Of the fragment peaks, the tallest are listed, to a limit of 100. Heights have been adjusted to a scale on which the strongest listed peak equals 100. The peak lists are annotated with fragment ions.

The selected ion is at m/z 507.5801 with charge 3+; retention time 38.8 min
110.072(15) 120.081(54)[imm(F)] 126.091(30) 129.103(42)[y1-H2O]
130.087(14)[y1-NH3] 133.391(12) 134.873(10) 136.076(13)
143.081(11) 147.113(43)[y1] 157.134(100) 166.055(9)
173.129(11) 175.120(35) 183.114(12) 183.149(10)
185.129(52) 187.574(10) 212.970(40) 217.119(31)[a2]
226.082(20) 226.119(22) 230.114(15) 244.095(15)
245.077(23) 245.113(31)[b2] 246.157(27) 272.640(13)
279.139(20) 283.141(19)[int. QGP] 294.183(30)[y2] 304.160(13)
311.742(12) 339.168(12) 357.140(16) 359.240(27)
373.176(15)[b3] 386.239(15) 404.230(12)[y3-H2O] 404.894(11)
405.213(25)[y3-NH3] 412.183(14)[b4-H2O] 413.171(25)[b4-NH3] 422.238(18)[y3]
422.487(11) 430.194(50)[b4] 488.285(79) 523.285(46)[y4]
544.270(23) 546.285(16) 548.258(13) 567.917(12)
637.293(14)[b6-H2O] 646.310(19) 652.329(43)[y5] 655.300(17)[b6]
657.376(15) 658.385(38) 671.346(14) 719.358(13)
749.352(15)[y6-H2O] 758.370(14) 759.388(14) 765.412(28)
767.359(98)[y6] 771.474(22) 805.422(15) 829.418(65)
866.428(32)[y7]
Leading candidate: TE(+14.02)QGPQVDETQFK
Est. probability: 0.90
Calculated mass: 1519.7155 Da
Precursor error: +2.0 ppm
Explained intensity: 40%
Bond coverage: 10 of 12
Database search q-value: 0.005
From protein: Aldehyde dehydrogenase, mitochondrial (ALDH2, P20000)
Position in protein: 359-371
Species: Bos taurus
Neutral mass: 1519.718 Da

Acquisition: Species sampled: Bos taurus. Recorded for this sample: strain: German Holstein; material: kidney cortex and medulla; medium: total mixed ration, 15% crude protein. Enzyme: trypsin. MS used: Q Exactive HF.